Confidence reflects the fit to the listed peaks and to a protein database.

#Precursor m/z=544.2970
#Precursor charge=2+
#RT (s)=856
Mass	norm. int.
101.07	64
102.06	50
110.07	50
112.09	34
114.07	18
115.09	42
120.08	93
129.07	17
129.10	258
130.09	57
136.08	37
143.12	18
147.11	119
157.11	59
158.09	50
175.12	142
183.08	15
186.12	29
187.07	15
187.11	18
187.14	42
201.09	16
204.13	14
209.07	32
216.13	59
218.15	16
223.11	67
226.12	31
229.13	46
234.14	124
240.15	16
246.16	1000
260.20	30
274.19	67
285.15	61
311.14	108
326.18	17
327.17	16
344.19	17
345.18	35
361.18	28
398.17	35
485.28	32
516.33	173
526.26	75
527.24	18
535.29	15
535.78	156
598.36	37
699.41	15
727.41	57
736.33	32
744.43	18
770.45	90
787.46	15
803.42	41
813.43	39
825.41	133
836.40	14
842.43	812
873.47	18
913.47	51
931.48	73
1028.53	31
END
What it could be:
1) RQSLIEDAR: high
Modified residues: none
Precursor mass error: +1.2 ppm
Explained intensity: 58%
Cleavages seen: 7 of 8
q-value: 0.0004
Source protein: Tyrosine 3-monooxygenase (TH, P07101)
Protein positions: 69-77
Taxon: Homo sapiens
Precursor neutral mass: 1086.579 Da
Assignments: y(1) at 175.12, y(2) at 246.16, y(3) at 361.18, y(7) at 803.42, y(8) at 931.48, b(4) at 485.28, b(5) at 598.36, b(6) at 727.41, b(7) at 842.43, b(8) at 913.47, y(1)-H2O at 157.11, y(1)-NH3 at 158.09, y(2)-NH3 at 229.13, b(7)-NH3 at 825.41, a(6) at 699.41, p-H2O 2+ at 535.29, p-NH3 2+ at 535.78, int. DA at 187.07, imm Q at 101.07, imm E at 102.06, imm R-NH3 at 112.09

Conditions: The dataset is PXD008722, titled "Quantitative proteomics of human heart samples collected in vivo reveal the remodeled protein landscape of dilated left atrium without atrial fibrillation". Organism of origin: Homo sapiens. Conditions of this sample: material: right atrium biopsy; clinical group: mitral valve regurgitation; fraction: 4. enzyme=trypsin. The mass spectrometer used was Q Exactive, with HCD as the fragmentation method.